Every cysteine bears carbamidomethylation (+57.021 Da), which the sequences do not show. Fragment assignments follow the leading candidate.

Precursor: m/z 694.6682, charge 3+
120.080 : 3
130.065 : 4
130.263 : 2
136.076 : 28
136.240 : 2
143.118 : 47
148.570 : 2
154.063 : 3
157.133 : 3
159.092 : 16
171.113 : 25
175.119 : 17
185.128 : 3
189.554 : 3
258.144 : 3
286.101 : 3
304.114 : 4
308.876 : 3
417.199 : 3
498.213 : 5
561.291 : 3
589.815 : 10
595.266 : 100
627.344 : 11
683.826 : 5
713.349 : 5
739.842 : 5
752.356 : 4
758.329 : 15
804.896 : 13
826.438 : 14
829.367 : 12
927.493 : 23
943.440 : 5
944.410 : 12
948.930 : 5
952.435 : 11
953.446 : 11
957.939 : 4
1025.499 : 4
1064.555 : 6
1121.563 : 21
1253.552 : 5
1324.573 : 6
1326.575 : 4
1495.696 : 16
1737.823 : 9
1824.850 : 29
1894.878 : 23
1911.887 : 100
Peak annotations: 143.118 a2; 171.113 b2; 175.119 y1; 258.144 b3; 304.114 internal SSE; 417.199 internal SSEL; 561.291 y9++; 683.826 y11++; 713.349 y5; 739.842 y12-NH3++; 804.896 y13++; 826.438 y6; 927.493 y7; 944.410 b9-NH3; 1064.555 y8; 1121.563 y9; 1495.696 y12; 1737.823 y14; 1824.850 y15; 1894.878 y16-NH3; 1911.887 y16
Proposed peptide: AVSSELENMGHTLCLQHR - high, 99%
Modifications: only the fixed ones; Precursor error: +2.2 ppm; Bond coverage: 12 of 17; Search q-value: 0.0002

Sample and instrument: The study's record names Spodoptera frugiperda and Trichoplusia ni. Sample conditions: strain: High Five; material: cells; extract: tryptic peptides, high pH reversed-phase prefractionated; method: MaxQuant Andromeda peak list, HCD FTMS. The protein sample was treated with trypsin for digestion. The peak lists were processed by MaxQuant, which moves fragments of known charge to their 1+ m/z.